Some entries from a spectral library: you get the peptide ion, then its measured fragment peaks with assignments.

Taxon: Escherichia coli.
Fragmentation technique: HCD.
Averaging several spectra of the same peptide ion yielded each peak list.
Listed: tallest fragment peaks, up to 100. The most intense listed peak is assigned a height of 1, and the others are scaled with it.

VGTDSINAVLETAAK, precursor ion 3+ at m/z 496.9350
```
1) 110.072 : 0.434
2) 115.087 : 0.084
3) 120.081 : 0.867
4) 129.066 : 0.186
5) 129.102 : 0.617 "a2"
6) 130.065 : 0.101
7) 130.087 : 0.218 "y1-NH3"
8) 133.043 : 0.319
9) 136.076 : 0.435
10) 141.102 : 0.222
11) 143.118 : 0.857
12) 147.113 : 0.418 "y1"
13) 155.082 : 0.046
14) 157.134 : 0.119
15) 158.092 : 0.099
16) 159.077 : 0.079
17) 159.092 : 0.182
18) 169.098 : 0.125
19) 171.113 : 0.254
20) 173.092 : 0.101
21) 173.129 : 0.128
22) 175.119 : 1.000
23) 183.113 : 0.152
24) 183.149 : 0.113
25) 185.129 : 0.048
26) 185.165 : 0.097
27) 186.088 : 0.111
28) 186.122 : 0.147
29) 187.144 : 0.145
30) 193.097 : 0.182
31) 195.088 : 0.225
32) 197.129 : 0.143
33) 199.181 : 0.190
34) 200.103 : 0.089
35) 200.140 : 0.107 "y2-H2O"
36) 201.123 : 0.136 "y2-NH3"
37) 204.135 : 0.047
38) 211.144 : 0.128
39) 215.139 : 0.275
40) 218.060 : 0.072
41) 218.150 : 0.170 "y2"
42) 225.196 : 0.047
43) 227.176 : 0.047
44) 228.134 : 0.143
45) 233.165 : 0.089
46) 239.103 : 0.116
47) 240.135 : 0.123 "b3-H2O"
48) 243.110 : 0.067
49) 243.135 : 0.184
50) 251.103 : 0.094
51) 271.141 : 0.047
52) 274.187 : 0.089
53) 275.081 : 0.221
54) 279.096 : 0.074
55) 282.181 : 0.127
56) 283.142 : 0.137
57) 284.124 : 0.080
58) 285.155 : 0.076
59) 286.187 : 0.211
60) 288.204 : 0.092
61) 289.187 : 0.048 "y3"
62) 303.215 : 0.081
63) 311.139 : 0.132
64) 323.180 : 0.139
65) 331.234 : 0.078
66) 332.230 : 0.154
67) 366.180 : 0.077
68) 366.223 : 0.057 "y7++"
69) 368.217 : 0.083
70) 384.187 : 0.212
71) 384.228 : 0.099
72) 390.235 : 0.196 "y4"
73) 405.209 : 0.124
74) 411.247 : 0.078
75) 440.729 : 0.097
76) 454.235 : 0.070
77) 462.257 : 0.104
78) 479.307 : 0.215
79) 480.266 : 0.440
80) 502.208 : 0.079
81) 519.281 : 0.198 "y5"
82) 555.279 : 0.083 "b6-H2O"
83) 558.317 : 0.094
84) 592.386 : 0.081
85) 627.423 : 0.047
86) 632.362 : 0.679 "y6"
87) 668.372 : 0.093
88) 676.349 : 0.047
89) 694.357 : 0.132
90) 695.348 : 0.047
91) 706.430 : 0.166
92) 731.425 : 0.175 "y7"
93) 740.359 : 0.083 "b8-H2O"
94) 755.484 : 0.090
95) 756.470 : 0.103
96) 772.506 : 0.080
97) 819.502 : 0.080
98) 880.431 : 0.203
99) 885.509 : 0.106
100) 933.550 : 0.074
```
Confidence: near certain

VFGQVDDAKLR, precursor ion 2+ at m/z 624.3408
```
1) 101.072 : 0.155 "immonium Q"
2) 110.072 : 0.131
3) 111.278 : 0.039
4) 120.082 : 0.734 "immonium F"
5) 129.067 : 0.034
6) 129.103 : 0.365
7) 130.087 : 0.051
8) 136.077 : 0.104
9) 147.114 : 0.091
10) 158.093 : 0.032 "y1-NH3"
11) 169.062 : 0.048
12) 171.150 : 0.034
13) 175.120 : 0.242 "y1"
14) 183.114 : 0.024
15) 186.089 : 0.217 "int GQ"
16) 200.141 : 0.035 "int AK"
17) 205.099 : 0.052 "int FG"
18) 217.119 : 0.025
19) 219.151 : 1.000 "a2"
20) 222.125 : 0.036
21) 226.157 : 0.027
22) 246.158 : 0.039
23) 247.146 : 0.414 "b2"
24) 249.161 : 0.049
25) 285.158 : 0.046 "int GQV"
26) 288.205 : 0.078 "y2"
27) 304.168 : 0.082 "b3"
28) 305.165 : 0.023 "b3 isotope"
29) 314.173 : 0.065
30) 321.195 : 0.107
31) 333.158 : 0.167 "int FGQ"
32) 387.206 : 0.023
33) 404.232 : 0.050 "a4"
34) 408.735 : 0.062 "y7++"
35) 416.302 : 0.043 "y3"
36) 432.227 : 0.123 "b4"
37) 463.759 : 0.083 "y8-H2O++"
38) 464.253 : 0.147 "y8-NH3++"
39) 472.765 : 0.059 "y8++"
40) 483.757 : 0.064
41) 487.339 : 0.235 "y4"
42) 492.764 : 0.049 "y9-NH3++"
43) 501.276 : 0.369 "y9++"
44) 513.318 : 0.058
45) 559.779 : 0.047
46) 566.298 : 0.081 "y10-NH3++"
47) 574.810 : 0.411 "y10++"
48) 596.333 : 0.047
49) 596.673 : 0.066
50) 602.367 : 0.216 "y5"
51) 606.826 : 0.034
52) 614.827 : 0.052
53) 615.328 : 0.057
54) 700.371 : 0.025 "y6-NH3"
55) 715.383 : 0.093
56) 715.719 : 0.059
57) 717.393 : 0.555 "y6"
58) 742.402 : 0.038
59) 743.407 : 0.050
60) 816.463 : 0.570 "y7"
61) 827.434 : 0.029
62) 858.438 : 0.039
63) 927.499 : 0.038 "y8-NH3"
64) 944.521 : 0.092 "y8"
65) 983.530 : 0.026 "y9-H2O"
66) 984.516 : 0.113 "y9-NH3"
67) 1001.544 : 0.952 "y9"
68) 1021.504 : 0.049
69) 1118.553 : 0.080
70) 1148.613 : 0.088 "y10"
```
Confidence: near certain